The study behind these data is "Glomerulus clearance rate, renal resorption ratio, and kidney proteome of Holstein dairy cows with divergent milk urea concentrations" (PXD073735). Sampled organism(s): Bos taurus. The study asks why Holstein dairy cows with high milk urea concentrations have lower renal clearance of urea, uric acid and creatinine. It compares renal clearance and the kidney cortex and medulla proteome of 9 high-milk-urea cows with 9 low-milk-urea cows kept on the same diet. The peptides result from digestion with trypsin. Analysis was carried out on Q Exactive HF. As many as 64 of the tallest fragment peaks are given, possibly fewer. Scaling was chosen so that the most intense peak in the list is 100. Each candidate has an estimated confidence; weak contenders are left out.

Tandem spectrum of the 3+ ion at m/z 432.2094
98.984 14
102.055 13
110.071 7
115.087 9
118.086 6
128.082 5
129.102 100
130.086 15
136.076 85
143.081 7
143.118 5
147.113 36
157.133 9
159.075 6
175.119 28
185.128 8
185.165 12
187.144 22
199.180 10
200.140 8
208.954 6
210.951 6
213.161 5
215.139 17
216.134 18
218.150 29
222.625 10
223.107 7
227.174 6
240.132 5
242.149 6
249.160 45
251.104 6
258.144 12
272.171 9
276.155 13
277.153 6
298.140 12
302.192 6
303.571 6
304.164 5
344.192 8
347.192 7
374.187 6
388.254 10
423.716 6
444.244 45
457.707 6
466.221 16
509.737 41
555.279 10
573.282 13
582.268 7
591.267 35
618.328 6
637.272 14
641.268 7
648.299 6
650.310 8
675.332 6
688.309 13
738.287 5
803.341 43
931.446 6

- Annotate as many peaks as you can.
  147.11  y1
276.16  y2
347.19  y3
444.24  y4
222.63  y4^2+
573.28  y5
688.31  y6
803.34  y7
931.45  y8
466.22  y8^2+
509.74  y9^2+
591.27  y10^2+
277.15  b2
129.10  y1-H2O
130.09  y1-NH3
258.14  y2-H2O
555.28  y5-H2O
457.71  y8-NH3^2+
582.27  y10-H2O^2+
249.16  a2
216.13  internal SK
223.11  internal YS-CO
251.10  internal YS
298.14  internal EPA
102.06  immonium E
136.08  immonium Y

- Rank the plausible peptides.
  LYSKDDEPAEK (near certain, 99%)

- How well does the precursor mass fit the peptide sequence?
  The calculated m/z equals 432.2102; accordingly, the error equals -1.9 ppm.

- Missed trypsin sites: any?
  Yes, 1; the enzyme did not cut after K4.